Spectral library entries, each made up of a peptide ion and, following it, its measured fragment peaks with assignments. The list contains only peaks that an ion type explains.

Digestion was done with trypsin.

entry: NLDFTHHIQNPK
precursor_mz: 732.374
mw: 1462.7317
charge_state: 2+
msms:
- mz: 110.072
  intensity: 42
  label: "H immonium"
- mz: 120.081
  intensity: 9
  label: "F immonium"
- mz: 129.102
  intensity: 19
  label: "y(1)-H2O"
- mz: 147.113
  intensity: 18
  label: "y(1)"
- mz: 200.139
  intensity: 70
  label: "a(2)"
- mz: 226.155
  intensity: 21
  label: "y(2)-H2O"
- mz: 228.134
  intensity: 61
  label: "b(2)"
- mz: 244.166
  intensity: 100
  label: "y(2)"
- mz: 275.126
  intensity: 7
  label: "HH internal"
- mz: 341.184
  intensity: 10
  label: "y(3)-NH3"
- mz: 343.162
  intensity: 22
  label: "b(3)"
- mz: 358.210
  intensity: 24
  label: "y(3)"
- mz: 469.243
  intensity: 7
  label: "y(4)-NH3"
- mz: 486.268
  intensity: 21
  label: "y(4)"
- mz: 493.251
  intensity: 7
  label: "HIQN internal"
- mz: 561.299
  intensity: 7
  label: "y(9)^2"
- mz: 591.277
  intensity: 7
  label: "b(5)"
- mz: 599.349
  intensity: 22
  label: "y(5)"
- mz: 618.816
  intensity: 7
  label: "y(10)^2"
- mz: 723.375
  intensity: 7
  label: "precursor-H2O^2"
- mz: 723.864
  intensity: 23
  label: "precursor-NH3^2"
- mz: 728.331
  intensity: 9
  label: "b(6)"
- mz: 736.407
  intensity: 61
  label: "y(6)"
- mz: 848.377
  intensity: 6
  label: "b(7)-NH3"
- mz: 865.384
  intensity: 19
  label: "b(7)"
- mz: 873.467
  intensity: 40
  label: "y(7)"
- mz: 974.512
  intensity: 7
  label: "y(8)"
- mz: 978.467
  intensity: 7
  label: "b(8)"
- mz: 1106.528
  intensity: 10
  label: "b(9)"
- mz: 1121.577
  intensity: 17
  label: "y(9)"
- mz: 1220.589
  intensity: 34
  label: "b(10)"
- mz: 1236.609
  intensity: 36
  label: "y(10)"
Reliability: almost certain, 99%

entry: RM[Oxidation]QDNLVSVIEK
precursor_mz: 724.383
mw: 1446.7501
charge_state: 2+
msms:
- mz: 129.102
  intensity: 15
  label: "y(1)-H2O"
- mz: 130.087
  intensity: 15
  label: "y(1)-NH3"
- mz: 147.113
  intensity: 24
  label: "y(1)"
- mz: 243.134
  intensity: 5
  label: "IE internal"
- mz: 258.145
  intensity: 23
  label: "y(2)-H2O"
- mz: 276.155
  intensity: 25
  label: "y(2)"
- mz: 387.682
  intensity: 6
  label: "b(6)^2"
- mz: 389.239
  intensity: 19
  label: "y(3)"
- mz: 437.215
  intensity: 4
  label: "b(7)^2"
- mz: 471.727
  intensity: 12
  label: "b(8)-H2O^2"
- mz: 480.733
  intensity: 7
  label: "b(8)^2"
- mz: 483.231
  intensity: 7
  label: "b(4)-CH4SO"
- mz: 488.309
  intensity: 5
  label: "y(4)"
- mz: 521.260
  intensity: 6
  label: "b(9)-H2O^2"
- mz: 547.229
  intensity: 8
  label: "b(4)"
- mz: 575.341
  intensity: 11
  label: "y(5)"
- mz: 661.276
  intensity: 5
  label: "b(5)"
- mz: 692.383
  intensity: 100
  label: "precursor-CH4SO^2"
- mz: 715.871
  intensity: 6
  label: "precursor-NH3^2"
- mz: 774.358
  intensity: 10
  label: "b(6)"
- mz: 809.428
  intensity: 7
  label: "b(7)-CH4SO"
- mz: 873.425
  intensity: 12
  label: "b(7)"
- mz: 896.461
  intensity: 4
  label: "b(8)-CH4SO"
- mz: 901.533
  intensity: 6
  label: "y(8)"
- mz: 942.447
  intensity: 13
  label: "b(8)-H2O"
- mz: 960.457
  intensity: 9
  label: "b(8)"
- mz: 995.530
  intensity: 12
  label: "b(9)-CH4SO"
- mz: 1031.527
  intensity: 5
  label: "a(9)"
- mz: 1059.527
  intensity: 23
  label: "b(9)"
- mz: 1108.612
  intensity: 11
  label: "b(10)-CH4SO"
- mz: 1172.608
  intensity: 15
  label: "b(10)"
- mz: 1237.655
  intensity: 10
  label: "b(11)-CH4SO"
- mz: 1301.657
  intensity: 9
  label: "b(11)"
Reliability: almost certain, 99%

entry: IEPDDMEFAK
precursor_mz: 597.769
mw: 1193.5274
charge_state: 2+
msms:
- mz: 84.045
  intensity: 6
  label: "E-H2O immonium"
- mz: 84.081
  intensity: 9
  label: "K-NH3 immonium"
- mz: 86.097
  intensity: 79
  label: "L/I immonium"
- mz: 102.056
  intensity: 5
  label: "E immonium"
- mz: 120.081
  intensity: 4
  label: "F immonium"
- mz: 129.102
  intensity: 14
  label: "y(1)-H2O"
- mz: 130.086
  intensity: 8
  label: "y(1)-NH3"
- mz: 147.113
  intensity: 14
  label: "y(1)"
- mz: 185.092
  intensity: 8
  label: "PD-CO internal"
- mz: 213.087
  intensity: 9
  label: "PD internal"
- mz: 215.139
  intensity: 100
  label: "a(2)"
- mz: 218.150
  intensity: 9
  label: "y(2)"
- mz: 243.134
  intensity: 48
  label: "b(2)"
- mz: 328.114
  intensity: 18
  label: "PDD internal"
- mz: 365.218
  intensity: 13
  label: "y(3)"
- mz: 376.117
  intensity: 2
  label: "DME internal"
- mz: 467.701
  intensity: 2
  label: "y(8)-H2O^2"
- mz: 476.707
  intensity: 77
  label: "y(8)^2"
- mz: 494.263
  intensity: 6
  label: "y(4)"
- mz: 588.198
  intensity: 10
  label: "PDDME internal"
- mz: 625.297
  intensity: 10
  label: "y(5)"
- mz: 735.264
  intensity: 6
  label: "PDDMEF internal"
- mz: 740.327
  intensity: 18
  label: "y(6)"
- mz: 855.355
  intensity: 26
  label: "y(7)"
- mz: 952.408
  intensity: 54
  label: "y(8)"
Reliability: almost certain, 99%

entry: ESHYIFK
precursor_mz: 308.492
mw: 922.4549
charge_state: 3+
msms:
- mz: 84.045
  intensity: 65
  label: "E-H2O immonium"
- mz: 84.081
  intensity: 64
  label: "K-NH3 immonium"
- mz: 86.097
  intensity: 100
  label: "L/I immonium"
- mz: 102.055
  intensity: 9
  label: "a(1)"
- mz: 110.072
  intensity: 27
  label: "H immonium"
- mz: 120.081
  intensity: 64
  label: "F immonium"
- mz: 129.102
  intensity: 75
  label: "y(1)-H2O"
- mz: 130.087
  intensity: 55
  label: "y(1)-NH3"
- mz: 136.076
  intensity: 34
  label: "Y immonium"
- mz: 147.113
  intensity: 73
  label: "y(1)"
- mz: 168.569
  intensity: 3
  label: "b(3)-H2O^2"
- mz: 225.099
  intensity: 14
  label: "SH internal"
- mz: 276.170
  intensity: 7
  label: "y(2)-H2O"
- mz: 277.152
  intensity: 5
  label: "y(2)-NH3"
- mz: 294.181
  intensity: 51
  label: "y(2)"
- mz: 336.130
  intensity: 38
  label: "b(3)-H2O"
- mz: 354.197
  intensity: 8
  label: "y(5)^2"
- mz: 388.162
  intensity: 11
  label: "SHY internal"
- mz: 397.713
  intensity: 11
  label: "y(6)^2"
- mz: 407.266
  intensity: 7
  label: "y(3)"
- mz: 499.193
  intensity: 18
  label: "b(4)-H2O"
- mz: 570.329
  intensity: 6
  label: "y(4)"
Reliability: almost certain, 99%

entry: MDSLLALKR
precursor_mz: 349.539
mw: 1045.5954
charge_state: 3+
msms:
- mz: 84.082
  intensity: 100
  label: "K-NH3 immonium"
- mz: 86.097
  intensity: 86
  label: "L/I immonium"
- mz: 104.053
  intensity: 32
  label: "M immonium"
- mz: 158.093
  intensity: 20
  label: "y(1)-NH3"
- mz: 175.119
  intensity: 63
  label: "y(1)"
- mz: 200.140
  intensity: 13
  label: "y(3)-NH3^2"
- mz: 303.214
  intensity: 7
  label: "y(2)"
- mz: 313.225
  intensity: 7
  label: "ALK internal"
- mz: 416.299
  intensity: 14
  label: "y(3)"
- mz: 487.337
  intensity: 31
  label: "y(4)"
- mz: 600.420
  intensity: 28
  label: "y(5)"
Reliability: almost certain, 99%